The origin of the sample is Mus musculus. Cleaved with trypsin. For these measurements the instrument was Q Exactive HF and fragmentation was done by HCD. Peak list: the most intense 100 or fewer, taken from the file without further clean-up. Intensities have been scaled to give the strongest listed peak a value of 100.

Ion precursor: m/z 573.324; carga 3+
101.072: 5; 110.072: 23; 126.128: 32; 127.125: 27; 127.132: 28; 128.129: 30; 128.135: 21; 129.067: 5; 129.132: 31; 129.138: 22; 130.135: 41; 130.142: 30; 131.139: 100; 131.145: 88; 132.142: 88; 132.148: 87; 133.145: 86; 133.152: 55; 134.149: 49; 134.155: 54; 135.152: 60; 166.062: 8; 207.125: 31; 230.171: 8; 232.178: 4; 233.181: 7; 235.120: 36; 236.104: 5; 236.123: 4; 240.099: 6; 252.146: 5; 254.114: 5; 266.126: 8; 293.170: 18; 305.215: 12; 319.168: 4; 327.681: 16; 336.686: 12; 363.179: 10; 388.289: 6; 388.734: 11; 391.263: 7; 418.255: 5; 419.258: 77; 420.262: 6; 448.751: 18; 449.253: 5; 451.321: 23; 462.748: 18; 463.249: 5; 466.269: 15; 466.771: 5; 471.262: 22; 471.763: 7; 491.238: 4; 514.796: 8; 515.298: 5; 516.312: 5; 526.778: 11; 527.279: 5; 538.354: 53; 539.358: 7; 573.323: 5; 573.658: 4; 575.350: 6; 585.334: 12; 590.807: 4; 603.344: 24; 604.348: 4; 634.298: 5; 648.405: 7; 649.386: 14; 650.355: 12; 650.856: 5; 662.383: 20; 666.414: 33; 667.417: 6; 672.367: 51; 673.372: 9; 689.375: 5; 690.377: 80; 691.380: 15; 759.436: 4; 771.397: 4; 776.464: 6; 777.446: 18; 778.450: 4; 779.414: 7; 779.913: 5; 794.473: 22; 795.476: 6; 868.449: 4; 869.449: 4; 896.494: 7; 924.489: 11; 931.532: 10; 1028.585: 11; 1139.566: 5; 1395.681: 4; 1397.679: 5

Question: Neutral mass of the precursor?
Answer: (m/z − 1.00728) × 3 = 1716.950 Da.

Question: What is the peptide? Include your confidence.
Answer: [+304.2071]-NPSSPHQQSK[+304.2071]
Est. probability: 0.99
Lower-ranked matches: none close

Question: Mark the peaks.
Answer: y1 = 451.321, y2 = 538.354, y3 = 666.414, y4 = 794.473, y5 = 931.532, y5²⁺ = 466.269, y6 = 1028.585, y6²⁺ = 514.796, y9²⁺ = 650.355, b1 = 419.258, b2 = 516.312, b3 = 603.344, b4 = 690.377, b6 = 924.489, b6²⁺ = 462.748, b7²⁺ = 526.778, b8²⁺ = 590.807, y3-H2O = 648.405, y3-NH3 = 649.386, y4-H2O = 776.464, y4-NH3 = 777.446, y4-H2O²⁺ = 388.734, b3-H2O = 585.334, b4-H2O = 672.367, a1 = 391.263, a3 = 575.350, a4 = 662.383, a6 = 896.494, parent³⁺ = 573.323, int. PH-CO = 207.125, int. PH = 235.120, int. HQ = 266.126, int. PHQ = 363.179, int. PHQQ = 491.238, int. PSSPHQ = 634.298, imm(Q) = 101.072, imm(H) = 110.072, cleaved tag = 305.215, reporter = 126.128, reporter = 127.125, reporter = 127.132, reporter = 128.129, reporter = 128.135, reporter = 129.132, reporter = 129.138, reporter = 130.135, reporter = 130.142, reporter = 131.139, reporter = 131.145, reporter = 132.142, reporter = 132.148, reporter = 133.145, reporter = 133.152, reporter = 134.149, reporter = 134.155, reporter = 135.152, int. PH iso1 = 236.123, b1 iso1 = 420.262, b6²⁺ iso1 = 463.249, y5²⁺ iso1 = 466.771, y6²⁺ iso1 = 515.298, b7²⁺ iso1 = 527.279, y2 iso1 = 539.358, parent³⁺ iso1 = 573.658, b3 iso1 = 604.348, y9²⁺ iso1 = 650.856, y3 iso1 = 667.417, b4-H2O iso1 = 673.372, b4 iso1 = 691.380, y4-NH3 iso1 = 778.450, y4 iso1 = 795.476

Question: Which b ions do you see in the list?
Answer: b1, b2, b3, b4, b6, b7 and b8.

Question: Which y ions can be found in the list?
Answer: y1, y2, y3, y4, y5, y6 and y9.